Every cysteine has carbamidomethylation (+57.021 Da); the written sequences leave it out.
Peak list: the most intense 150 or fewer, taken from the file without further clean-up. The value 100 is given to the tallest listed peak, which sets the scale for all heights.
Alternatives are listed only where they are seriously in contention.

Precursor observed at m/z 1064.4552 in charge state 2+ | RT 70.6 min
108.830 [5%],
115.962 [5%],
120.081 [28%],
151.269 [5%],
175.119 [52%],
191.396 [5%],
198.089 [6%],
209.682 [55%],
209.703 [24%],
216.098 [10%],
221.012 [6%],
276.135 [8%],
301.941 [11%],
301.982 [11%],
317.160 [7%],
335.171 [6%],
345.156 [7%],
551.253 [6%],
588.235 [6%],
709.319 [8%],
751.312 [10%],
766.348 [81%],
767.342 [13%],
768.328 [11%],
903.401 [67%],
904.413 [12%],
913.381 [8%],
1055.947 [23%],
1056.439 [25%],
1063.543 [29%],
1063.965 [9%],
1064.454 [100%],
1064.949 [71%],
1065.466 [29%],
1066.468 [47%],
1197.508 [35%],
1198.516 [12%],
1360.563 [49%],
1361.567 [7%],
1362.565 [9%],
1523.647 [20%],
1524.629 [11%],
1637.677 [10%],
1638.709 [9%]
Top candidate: GGTFQNYYMYHGGTNFDR (confident)
Chemical formula: C95H126N26O29S | Calculated monoisotopic mass: 2126.8905 Da | Precursor error: +2.5 ppm | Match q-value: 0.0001
Identified fragments: imm(F) at 120.081, y1 at 175.119, b3-H2O at 198.089, b3 at 216.098, internal FQ at 276.135, b4-H2O at 345.156, y4 at 551.253, b6-NH3 at 588.235, y6 at 709.319, b7-NH3 at 751.312, y7 at 766.348, b7 at 768.328, y8 at 903.401, b8-H2O at 913.381, prec-NH3(2+) at 1055.947, prec(2+) at 1064.454, prec(2+) isotope at 1064.949, y9 at 1066.468, y10 at 1197.508, y10 isotope at 1198.516, y11 at 1360.563, y11 isotope at 1361.567, b11 at 1362.565, y12 at 1523.647, y13 at 1637.677

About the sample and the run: The sample was sourced from Arabidopsis thaliana. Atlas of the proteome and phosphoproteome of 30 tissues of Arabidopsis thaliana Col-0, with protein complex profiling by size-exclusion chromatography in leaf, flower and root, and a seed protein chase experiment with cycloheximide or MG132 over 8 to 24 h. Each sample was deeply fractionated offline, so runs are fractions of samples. Recorded for this sample: strain: Columbia-0; genotype: wild type. The digestion used trypsin. MS/MS on Q Exactive HF, fragmentation by HCD.